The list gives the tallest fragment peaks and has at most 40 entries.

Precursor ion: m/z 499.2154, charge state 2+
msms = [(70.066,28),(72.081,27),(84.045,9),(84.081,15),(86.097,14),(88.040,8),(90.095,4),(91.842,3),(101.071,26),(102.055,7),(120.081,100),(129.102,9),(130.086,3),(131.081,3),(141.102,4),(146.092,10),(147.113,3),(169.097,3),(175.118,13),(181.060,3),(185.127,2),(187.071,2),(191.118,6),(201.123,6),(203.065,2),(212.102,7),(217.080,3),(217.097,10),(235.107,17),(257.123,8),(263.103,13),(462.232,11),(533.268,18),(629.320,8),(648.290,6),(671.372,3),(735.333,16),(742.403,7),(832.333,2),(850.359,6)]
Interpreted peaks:
175.118: y1 +R
462.232: y4 +ASQ[Deamidated]
533.268: y5 +A
648.290: y6 +D
735.333: y7 +S
850.359: y8 +D
263.103: b2 +FD
832.333: y8-H2O
235.107: a2
187.071: int DA
203.065: int DS
217.080: int SQ[Deamidated]
88.040: imm. D
120.081: imm. F
Best hit: FDSDAASQ[Deamidated]R (very high)
Mods: deamidation on Q8 | Mass error: +1.4 ppm | Share of listed intensity explained: 49% | Neutral mass: 996.416 Da | Order not fixed by the main ion series: A6-Q8

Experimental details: Sample from Homo sapiens. Experimental condition: material: eutopic endometrial stromal cells; clinical group: control (no endometriosis); method: SILAC spike-in standard, Q Exactive LC-MS/MS. Cleaved with trypsin. Fragmentation used: HCD.